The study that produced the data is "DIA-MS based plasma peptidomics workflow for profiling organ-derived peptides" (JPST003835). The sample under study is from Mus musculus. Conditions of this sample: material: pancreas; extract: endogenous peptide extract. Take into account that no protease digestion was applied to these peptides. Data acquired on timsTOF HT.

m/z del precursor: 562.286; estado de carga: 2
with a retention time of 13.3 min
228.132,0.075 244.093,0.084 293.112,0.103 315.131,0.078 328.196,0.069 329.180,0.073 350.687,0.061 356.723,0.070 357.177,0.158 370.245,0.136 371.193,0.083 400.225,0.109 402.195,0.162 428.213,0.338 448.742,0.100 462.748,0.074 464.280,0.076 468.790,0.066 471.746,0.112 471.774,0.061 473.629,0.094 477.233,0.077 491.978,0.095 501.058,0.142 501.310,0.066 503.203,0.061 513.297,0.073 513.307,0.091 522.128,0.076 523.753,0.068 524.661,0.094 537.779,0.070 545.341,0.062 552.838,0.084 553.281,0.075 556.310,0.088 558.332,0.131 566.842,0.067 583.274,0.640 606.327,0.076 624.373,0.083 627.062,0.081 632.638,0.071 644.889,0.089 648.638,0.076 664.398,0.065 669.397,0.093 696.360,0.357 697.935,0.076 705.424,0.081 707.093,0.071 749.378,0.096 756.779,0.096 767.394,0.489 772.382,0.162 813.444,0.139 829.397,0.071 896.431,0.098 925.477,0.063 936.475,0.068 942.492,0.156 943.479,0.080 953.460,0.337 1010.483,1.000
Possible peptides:
1) LGGEAIKGSEY [very high, 99%]
Explained intensity: 59%
Backbone bonds with an ion: 9 of 10
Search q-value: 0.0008
Neutral mass: 1122.557 Da
Annotation:
228.132,0.075(b3) 244.093,0.084(internal GGE) 293.112,0.103(y2-H2O) 315.131,0.078(internal GGEA) 328.196,0.069(?) 329.180,0.073(a4) 350.687,0.061(?) 356.723,0.070(?) 357.177,0.158(b4) 370.245,0.136(internal AIKG) 371.193,0.083(internal GEAI) 400.225,0.109(?) 402.195,0.162(?) 428.213,0.338(b5) 448.742,0.100(?) 462.748,0.074(b10-H2O++) 464.280,0.076(?) 468.790,0.066(?) 471.746,0.112(b10++) 471.774,0.061(?) 473.629,0.094(?) 477.233,0.077(y9++) 491.978,0.095(?) 501.058,0.142(?) 501.310,0.066(?) 503.203,0.061(?) 513.297,0.073(?) 513.307,0.091(?) 522.128,0.076(?) 523.753,0.068(?) 524.661,0.094(?) 537.779,0.070(?) 545.341,0.062(?) 552.838,0.084(?) 553.281,0.075(precursor-H2O++) 556.310,0.088(?) 558.332,0.131(?) 566.842,0.067(?) 583.274,0.640(y5) 606.327,0.076(?) 624.373,0.083(?) 627.062,0.081(?) 632.638,0.071(?) 644.889,0.089(?) 648.638,0.076(?) 664.398,0.065(?) 669.397,0.093(b7) 696.360,0.357(y6) 697.935,0.076(?) 705.424,0.081(?) 707.093,0.071(?) 749.378,0.096(y7-H2O) 756.779,0.096(?) 767.394,0.489(y7) 772.382,0.162(?) 813.444,0.139(b9) 829.397,0.071(?) 896.431,0.098(y8) 925.477,0.063(b10-NH3) 936.475,0.068(?) 942.492,0.156(b10) 943.479,0.080(?) 953.460,0.337(y9) 1010.483,1.000(y10)